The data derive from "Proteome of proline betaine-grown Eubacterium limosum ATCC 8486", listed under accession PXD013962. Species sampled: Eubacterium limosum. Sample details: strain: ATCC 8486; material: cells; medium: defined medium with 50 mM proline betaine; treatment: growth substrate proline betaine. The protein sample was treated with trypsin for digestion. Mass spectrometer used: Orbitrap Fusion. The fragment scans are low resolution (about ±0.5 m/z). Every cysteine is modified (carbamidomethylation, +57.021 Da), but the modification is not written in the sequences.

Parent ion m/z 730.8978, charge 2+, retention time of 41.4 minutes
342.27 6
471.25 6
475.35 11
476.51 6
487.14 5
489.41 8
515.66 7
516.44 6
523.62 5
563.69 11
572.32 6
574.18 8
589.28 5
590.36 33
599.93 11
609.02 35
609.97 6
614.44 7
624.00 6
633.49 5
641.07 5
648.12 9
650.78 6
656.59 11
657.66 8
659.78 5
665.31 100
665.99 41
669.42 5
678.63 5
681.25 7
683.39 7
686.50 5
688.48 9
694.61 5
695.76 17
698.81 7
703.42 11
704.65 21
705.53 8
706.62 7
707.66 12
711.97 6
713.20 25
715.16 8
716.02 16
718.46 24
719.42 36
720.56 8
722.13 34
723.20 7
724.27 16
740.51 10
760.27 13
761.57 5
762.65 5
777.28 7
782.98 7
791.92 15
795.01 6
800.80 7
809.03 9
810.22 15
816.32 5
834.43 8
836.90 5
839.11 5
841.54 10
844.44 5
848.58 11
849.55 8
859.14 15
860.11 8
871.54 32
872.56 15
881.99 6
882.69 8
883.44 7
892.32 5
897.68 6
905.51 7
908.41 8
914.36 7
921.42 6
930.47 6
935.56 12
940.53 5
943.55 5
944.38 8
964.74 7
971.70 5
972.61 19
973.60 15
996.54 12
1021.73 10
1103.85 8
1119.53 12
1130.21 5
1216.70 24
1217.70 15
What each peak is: y8 = 871.54; y9 = 972.61; y10 = 1119.53; b3 = 342.27; b4 = 489.41; b5 = 590.36; b11 = 1216.70; b4-H2O = 471.25; b5-H2O = 572.32; b6-H2O = 669.42; precursor-H2O(2+) = 722.13; y8 M+1 = 872.56; b11 M+1 = 1217.70
First choice: EVIFTPESAELLL
Probability: 90%
Mods: none
Formula: C68H109N13O22
Monoisotopic mass: 1459.7810 Da
Mass error: +0.0 ppm
Matched intensity: 19%
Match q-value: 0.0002
Observed mass: 1459.781 Da
Stretches of unproven order: E1-I3, P6-L11